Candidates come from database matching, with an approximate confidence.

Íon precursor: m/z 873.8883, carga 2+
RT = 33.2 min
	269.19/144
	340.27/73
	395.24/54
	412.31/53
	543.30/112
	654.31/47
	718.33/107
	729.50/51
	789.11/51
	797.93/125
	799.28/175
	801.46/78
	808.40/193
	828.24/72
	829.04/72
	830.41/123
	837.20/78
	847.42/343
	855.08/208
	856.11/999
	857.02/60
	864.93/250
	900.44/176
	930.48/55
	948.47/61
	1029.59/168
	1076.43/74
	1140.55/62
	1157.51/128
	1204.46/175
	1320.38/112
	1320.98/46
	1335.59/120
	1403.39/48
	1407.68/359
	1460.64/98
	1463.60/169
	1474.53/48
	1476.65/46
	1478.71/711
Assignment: MHASYQETQQMQMK[Label:13C(6)], very strong
Formula: C65[13C]6H113N21O24S3 | Calculated mass: 1745.7631 Da | Precursor mass error: -0.6 ppm | Cleavages seen: 12 of 13 | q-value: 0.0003 | Order taken from the database: S4-Y5
Assignments:
	269.19/144 <b2>
	340.27/73 <b3>
	395.24/54 <y3-NH3>
	412.31/53 <y3>
	543.30/112 <y4>
	654.31/47 <y5-NH3>
	718.33/107 <b6>
	729.50/51 <none>
	789.11/51 <none>
	797.93/125 <b13++>
	799.28/175 <y6>
	801.46/78 <none>
	808.40/193 <y13++>
	828.24/72 <none>
	829.04/72 <none>
	830.41/123 <b7-NH3>
	837.20/78 <none>
	847.42/343 <b7>
	855.08/208 <none>
	856.11/999 <none>
	857.02/60 <none>
	864.93/250 <parent-H2O++>
	900.44/176 <y7>
	930.48/55 <b8-H2O>
	948.47/61 <b8>
	1029.59/168 <y8>
	1076.43/74 <b9>
	1140.55/62 <y9-NH3>
	1157.51/128 <y9>
	1204.46/175 <b10>
	1320.38/112 <none>
	1320.98/46 <none>
	1335.59/120 <b11>
	1403.39/48 <none>
	1407.68/359 <y11>
	1460.64/98 <y12-H2O>
	1463.60/169 <b12>
	1474.53/48 <none>
	1476.65/46 <none>
	1478.71/711 <y12>

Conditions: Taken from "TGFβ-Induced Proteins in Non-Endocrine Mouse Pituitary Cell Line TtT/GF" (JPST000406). organism=Mus musculus. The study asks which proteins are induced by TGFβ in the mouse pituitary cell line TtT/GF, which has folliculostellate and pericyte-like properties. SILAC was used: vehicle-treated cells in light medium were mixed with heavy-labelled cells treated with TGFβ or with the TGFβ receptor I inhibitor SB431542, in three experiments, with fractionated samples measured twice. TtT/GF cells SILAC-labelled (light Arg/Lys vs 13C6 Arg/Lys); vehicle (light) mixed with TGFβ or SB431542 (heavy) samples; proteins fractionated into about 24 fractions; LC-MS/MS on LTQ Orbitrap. Sample conditions: strain: TtT/GF; material: cultured cells; silac mix: vehicle (light) and SB431542 TGFβ receptor I inhibitor (heavy); fraction: fraction 14. The peptides result from digestion with trypsin. Which instrument? LTQ Orbitrap. Expect fragment mass errors of up to 0.5 m/z.